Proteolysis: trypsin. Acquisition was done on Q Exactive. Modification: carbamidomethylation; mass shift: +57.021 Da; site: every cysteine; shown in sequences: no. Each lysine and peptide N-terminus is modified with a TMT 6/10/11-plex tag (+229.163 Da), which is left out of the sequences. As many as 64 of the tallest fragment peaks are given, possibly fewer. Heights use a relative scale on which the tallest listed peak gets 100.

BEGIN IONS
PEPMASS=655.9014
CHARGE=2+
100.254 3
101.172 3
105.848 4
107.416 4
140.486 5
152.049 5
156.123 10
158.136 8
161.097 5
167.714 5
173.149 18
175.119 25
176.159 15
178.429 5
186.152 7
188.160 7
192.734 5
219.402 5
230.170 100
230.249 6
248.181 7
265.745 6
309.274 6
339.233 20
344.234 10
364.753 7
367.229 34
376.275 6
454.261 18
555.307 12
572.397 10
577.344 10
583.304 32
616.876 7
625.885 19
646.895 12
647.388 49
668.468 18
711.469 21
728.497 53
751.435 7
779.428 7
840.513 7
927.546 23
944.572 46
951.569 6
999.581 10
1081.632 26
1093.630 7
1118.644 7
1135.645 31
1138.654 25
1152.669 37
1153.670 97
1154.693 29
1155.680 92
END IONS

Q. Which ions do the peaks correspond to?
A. y1 +R (175.119) | y4 +PVK (728.497) | y4 2+ (364.753) | y6 +SE (944.572) | b1 +H (367.229) | b2 +S (454.261) | b3 +E (583.304) | b5 +PV (779.428) | y4-NH3 (711.469) | y5-NH3 (840.513) | y6-NH3 (927.546) | a1 (339.233) | a3 (555.307) | a5 (751.435) | precursor-H2O 2+ (646.895) | precursor-NH3 2+ (647.388) | intact tag (230.170)

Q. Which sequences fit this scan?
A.
1) HSEPVKR (90%)

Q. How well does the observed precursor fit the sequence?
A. The theoretical m/z is 655.9009, which gives an error of +0.8 ppm.